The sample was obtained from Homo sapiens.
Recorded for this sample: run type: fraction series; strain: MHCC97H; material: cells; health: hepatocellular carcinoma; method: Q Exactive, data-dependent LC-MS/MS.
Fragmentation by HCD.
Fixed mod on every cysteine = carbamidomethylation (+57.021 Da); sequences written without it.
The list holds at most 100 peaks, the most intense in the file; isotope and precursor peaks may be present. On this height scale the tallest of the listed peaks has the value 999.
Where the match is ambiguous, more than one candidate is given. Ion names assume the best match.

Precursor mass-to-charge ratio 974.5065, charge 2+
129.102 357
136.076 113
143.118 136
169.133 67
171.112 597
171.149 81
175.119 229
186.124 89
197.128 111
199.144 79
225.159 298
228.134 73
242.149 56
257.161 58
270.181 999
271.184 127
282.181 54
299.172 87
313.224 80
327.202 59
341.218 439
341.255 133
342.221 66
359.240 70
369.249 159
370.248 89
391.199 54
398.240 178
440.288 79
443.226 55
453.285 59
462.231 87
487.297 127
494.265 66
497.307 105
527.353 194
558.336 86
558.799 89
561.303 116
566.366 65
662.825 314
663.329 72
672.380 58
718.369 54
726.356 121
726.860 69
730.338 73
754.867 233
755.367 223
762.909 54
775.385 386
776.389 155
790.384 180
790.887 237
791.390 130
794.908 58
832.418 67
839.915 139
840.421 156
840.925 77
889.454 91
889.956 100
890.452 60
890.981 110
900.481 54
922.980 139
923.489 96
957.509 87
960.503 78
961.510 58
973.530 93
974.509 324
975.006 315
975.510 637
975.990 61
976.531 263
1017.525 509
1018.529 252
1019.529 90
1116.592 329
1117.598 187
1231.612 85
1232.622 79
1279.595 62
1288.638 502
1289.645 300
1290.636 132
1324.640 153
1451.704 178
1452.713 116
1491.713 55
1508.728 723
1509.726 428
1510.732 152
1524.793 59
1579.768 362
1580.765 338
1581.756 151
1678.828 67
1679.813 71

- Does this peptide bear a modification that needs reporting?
  Nope.

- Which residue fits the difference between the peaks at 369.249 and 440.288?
  The match is alanine (A): gap 71.039, residue mass 71.037.

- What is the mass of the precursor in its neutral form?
  1946.998 Da, which is the difference m/z − 1.00728 multiplied by 2.

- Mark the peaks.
  y7: 775.385
y9: 960.503
y10: 1017.525
y12: 1231.612
y13: 1288.638
y14: 1451.704
y14++: 726.356
y15: 1508.728
y15++: 754.867
y16: 1579.768
y16++: 790.384
y17: 1678.828
y17++: 839.915
y18++: 889.454
b2: 171.112
b3: 270.181
b4: 369.249
b5: 440.288
b6: 497.307
b9: 832.418
b12: 1116.592
b12++: 558.799
y15-NH3: 1491.713
a2: 143.118
a4: 341.255
parent++: 974.509
int(VV-CO): 171.149
int(GK): 186.124
int(VV): 199.144
int(VAG): 228.134
int(VVAG): 327.202
int(AVVA): 341.218
int(VAGY): 391.199
imm(Y): 136.076
b3 13C: 271.184
int(AVVA) 13C: 342.221
y14++ 13C: 726.860
y15++ 13C: 755.367
y7 13C: 776.389
y16++ 13C: 790.887
y16++ 13C2: 791.390
y17++ 13C: 840.421
y17++ 13C2: 840.925
y18++ 13C: 889.956
y18++ 13C2: 890.452
y9 13C: 961.510
parent++ 13C: 975.006
parent++ 13C2: 975.510
y10 13C: 1018.529
y10 13C2: 1019.529
b12 13C: 1117.598
y12 13C: 1232.622
y13 13C: 1289.645
y14 13C: 1452.713
y15 13C: 1509.726
y15 13C2: 1510.732
y16 13C: 1580.765
y16 13C2: 1581.756

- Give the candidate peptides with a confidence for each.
  VAVVAGYGDVGKGCAQALRG 0.98

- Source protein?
  Adenosylhomocysteinase (AHCY, P23526), residues 215 to 234.

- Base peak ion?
  Ion: b3. m/z: 270.181. Corresponds to the first 3 residues (VAV), charge 1+.